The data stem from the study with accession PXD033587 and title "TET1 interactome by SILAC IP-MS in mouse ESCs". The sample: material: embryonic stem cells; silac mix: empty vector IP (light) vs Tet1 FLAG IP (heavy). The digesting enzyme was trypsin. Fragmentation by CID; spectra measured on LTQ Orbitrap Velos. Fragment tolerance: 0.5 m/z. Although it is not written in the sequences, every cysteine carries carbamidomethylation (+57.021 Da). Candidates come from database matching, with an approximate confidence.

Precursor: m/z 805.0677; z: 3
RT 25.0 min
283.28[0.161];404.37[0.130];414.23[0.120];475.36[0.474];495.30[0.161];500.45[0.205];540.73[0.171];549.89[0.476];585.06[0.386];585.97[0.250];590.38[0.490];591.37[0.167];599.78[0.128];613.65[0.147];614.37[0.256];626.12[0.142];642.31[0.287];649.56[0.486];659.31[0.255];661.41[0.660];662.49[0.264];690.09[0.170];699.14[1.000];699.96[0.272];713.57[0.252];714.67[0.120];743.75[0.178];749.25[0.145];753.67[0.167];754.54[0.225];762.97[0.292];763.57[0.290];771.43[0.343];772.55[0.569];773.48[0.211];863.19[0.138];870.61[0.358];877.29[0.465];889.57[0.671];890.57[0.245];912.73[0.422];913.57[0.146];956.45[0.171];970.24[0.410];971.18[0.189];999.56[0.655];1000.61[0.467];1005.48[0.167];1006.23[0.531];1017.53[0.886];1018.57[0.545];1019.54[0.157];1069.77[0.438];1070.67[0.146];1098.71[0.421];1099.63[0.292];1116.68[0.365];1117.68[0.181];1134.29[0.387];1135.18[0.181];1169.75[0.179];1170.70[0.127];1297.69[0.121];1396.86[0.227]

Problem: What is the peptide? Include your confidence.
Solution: RQEVEEVEVAQVQVEADAQEK [0.99]

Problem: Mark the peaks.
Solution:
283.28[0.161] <unknown>;404.37[0.130] <y3>;414.23[0.120] <b3>;475.36[0.474] <y4>;495.30[0.161] <b4-H2O>;500.45[0.205] <b8²⁺>;540.73[0.171] <unknown>;549.89[0.476] <b9²⁺ or y10-H2O²⁺>;585.06[0.386] <unknown>;585.97[0.250] <unknown>;590.38[0.490] <y5>;591.37[0.167] <y5 iso1>;599.78[0.128] <unknown>;613.65[0.147] <unknown>;614.37[0.256] <unknown>;626.12[0.142] <unknown>;642.31[0.287] <b5>;649.56[0.486] <b11²⁺>;659.31[0.255] <unknown>;661.41[0.660] <y6>;662.49[0.264] <y6 iso1>;690.09[0.170] <b12-H2O²⁺>;699.14[1.000] <b12²⁺>;699.96[0.272] <unknown>;713.57[0.252] <unknown>;714.67[0.120] <unknown>;743.75[0.178] <unknown>;749.25[0.145] <unknown>;753.67[0.167] <unknown>;754.54[0.225] <unknown>;762.97[0.292] <b13²⁺>;763.57[0.290] <unknown>;771.43[0.343] <b6>;772.55[0.569] <y14²⁺>;773.48[0.211] <unknown>;863.19[0.138] <unknown>;870.61[0.358] <b7>;877.29[0.465] <b15²⁺>;889.57[0.671] <y8>;890.57[0.245] <y8 iso1>;912.73[0.422] <b16²⁺>;913.57[0.146] <unknown>;956.45[0.171] <unknown>;970.24[0.410] <b17²⁺>;971.18[0.189] <unknown>;999.56[0.655] <b8>;1000.61[0.467] <unknown>;1005.48[0.167] <b18²⁺>;1006.23[0.531] <unknown>;1017.53[0.886] <y9>;1018.57[0.545] <y9 iso1>;1019.54[0.157] <unknown>;1069.77[0.438] <b19²⁺>;1070.67[0.146] <unknown>;1098.71[0.421] <b9>;1099.63[0.292] <b9 iso1>;1116.68[0.365] <y10>;1117.68[0.181] <y10 iso1>;1134.29[0.387] <b20²⁺>;1135.18[0.181] <unknown>;1169.75[0.179] <b10>;1170.70[0.127] <b10 iso1>;1297.69[0.121] <b11>;1396.86[0.227] <b12>

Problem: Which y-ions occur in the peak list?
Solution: y3, y4, y5, y6, y8, y9, y10 and y14.